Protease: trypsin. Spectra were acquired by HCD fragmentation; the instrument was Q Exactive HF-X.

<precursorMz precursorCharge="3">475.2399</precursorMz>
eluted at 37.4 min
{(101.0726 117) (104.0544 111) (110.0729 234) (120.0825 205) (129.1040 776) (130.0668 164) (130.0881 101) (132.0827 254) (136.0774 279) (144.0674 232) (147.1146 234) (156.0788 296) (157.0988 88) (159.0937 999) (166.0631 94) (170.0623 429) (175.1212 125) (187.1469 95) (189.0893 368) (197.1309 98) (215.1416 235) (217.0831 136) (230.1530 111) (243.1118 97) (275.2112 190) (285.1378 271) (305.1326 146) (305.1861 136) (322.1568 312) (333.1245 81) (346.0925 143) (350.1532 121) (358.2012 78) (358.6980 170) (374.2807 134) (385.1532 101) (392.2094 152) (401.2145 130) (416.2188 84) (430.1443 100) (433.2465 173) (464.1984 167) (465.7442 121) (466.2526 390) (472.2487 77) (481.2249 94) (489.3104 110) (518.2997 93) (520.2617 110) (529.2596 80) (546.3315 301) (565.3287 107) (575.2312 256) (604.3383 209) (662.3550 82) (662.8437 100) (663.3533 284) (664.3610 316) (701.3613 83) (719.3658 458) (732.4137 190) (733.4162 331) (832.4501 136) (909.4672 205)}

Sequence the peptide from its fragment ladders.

The 3+ precursor at m/z 475.2399 corresponds to a neutral mass of 1422.698 Da.

We read the y series from the C-terminus, starting from water plus a proton (19.018):
y1 147.1146: +128.0968 = K
y2 275.2112: +128.0966 = K
y3 374.2807: +99.0695 = V
y4 489.3104: +115.0297 = D
y5 604.3383: +115.0279 = D
y6 719.3658: +115.0275 = D
y7 832.4501: +113.0843 = L/I
Delta (MH+ - last y): 591.26 = a gap of unknown composition

The b series is read from the N-terminus and starts from a proton (1.007):
b2 350.1532: +349.1459 = a gap (could be W + Y, in either order)
b3 464.1984: +114.0452 = N

Between the cleavages of b 464.1984 and y 832.4501, by the precursor mass: 128.06 = Q

These singly charged ions give only part of the sequence: {349.1459}NQLDDDVKK. Read L as L or I.

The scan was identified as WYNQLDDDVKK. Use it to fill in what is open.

349.1459 Da is WY, whose residues add up to 349.143.
Total: 1422.678 Da calculated, 1422.698 Da from the precursor.

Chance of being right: 0.99
Labelled peaks: {"147.1146": "y1", "275.2112": "y2", "374.2807": "y3", "489.3104": "y4", "604.3383": "y5", "719.3658": "y6", "832.4501": "y7", "350.1532": "b2", "464.1984": "b3", "129.1040": "y1-H2O", "130.0881": "y1-NH3", "701.3613": "y6-H2O", "472.2487": "y8-NH3 2+", "575.2312": "b4-NH3", "322.1568": "a2", "346.0925": "int(DDD)", "101.0726": "imm. Q", "136.0774": "imm. Y", "159.0937": "imm. W"}